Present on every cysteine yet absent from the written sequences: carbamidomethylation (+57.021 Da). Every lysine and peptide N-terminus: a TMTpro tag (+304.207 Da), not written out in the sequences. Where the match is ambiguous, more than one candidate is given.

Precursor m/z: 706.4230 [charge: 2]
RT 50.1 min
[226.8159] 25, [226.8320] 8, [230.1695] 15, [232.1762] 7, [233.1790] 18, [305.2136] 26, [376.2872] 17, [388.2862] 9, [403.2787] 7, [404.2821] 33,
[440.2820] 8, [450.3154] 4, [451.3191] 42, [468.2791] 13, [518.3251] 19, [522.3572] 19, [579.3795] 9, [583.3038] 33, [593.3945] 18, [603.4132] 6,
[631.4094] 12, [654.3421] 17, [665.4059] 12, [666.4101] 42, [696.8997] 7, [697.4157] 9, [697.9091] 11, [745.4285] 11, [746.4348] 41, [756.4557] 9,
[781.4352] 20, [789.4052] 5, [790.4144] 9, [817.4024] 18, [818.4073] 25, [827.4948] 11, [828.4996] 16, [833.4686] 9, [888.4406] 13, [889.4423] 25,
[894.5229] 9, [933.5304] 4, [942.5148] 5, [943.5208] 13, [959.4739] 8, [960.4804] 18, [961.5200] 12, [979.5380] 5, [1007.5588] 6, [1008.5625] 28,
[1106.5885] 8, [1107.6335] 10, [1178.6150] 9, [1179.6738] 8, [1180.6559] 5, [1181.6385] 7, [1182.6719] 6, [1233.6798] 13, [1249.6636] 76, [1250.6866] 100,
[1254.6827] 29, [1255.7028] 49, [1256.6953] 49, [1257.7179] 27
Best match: VNLDSQK 0.99
Formula: C49[13C]14H108N12[15N]4O19
Error: -0.9 ppm
Intensity explained: 31%
Bonds covered: 6 of 6
Source protein: Putative hydrolase (Bd0978, Q6MP85)
Residues: 262-268
Taxon: Bdellovibrio bacteriovorus
Stretches of unproven order: none
Marked peaks: 305.21 [whole tag], 376.29 [a1], 404.28 [b1], 451.32 [y1], 518.33 [b2], 579.38 [y2], 603.41 [a3], 631.41 [b3], 666.41 [y3], 697.42 [p-H2O++], 697.91 [p-NH3++], 746.43 [b4], 781.44 [y4], 833.47 [b5], 894.52 [y5], 933.53 [a6], 943.52 [b6-H2O], 961.52 [b6], 1008.56 [y6]
Probable second peptide in the scan: YDAYAAK/2 at m/z 705.40, with 522.36 [y2], 583.30 [b2], 593.39 [y3], 654.34 [b3], 756.46 [y4], 817.40 [b4], 827.49 [y5], 888.44 [b5], 942.51 [y6], 959.47 [b6]

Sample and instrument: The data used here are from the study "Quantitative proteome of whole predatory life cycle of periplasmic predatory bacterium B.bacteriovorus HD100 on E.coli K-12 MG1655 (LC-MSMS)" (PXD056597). organism=Bdellovibrio bacteriovorus HD100. Sample conditions: strain: HD100 and K-12 MG1655; material: cell pellet; genotype: wild type; medium: Ca/HEPES buffer. The proteins underwent trypsin digestion. Data acquired on Orbitrap Fusion Lumos.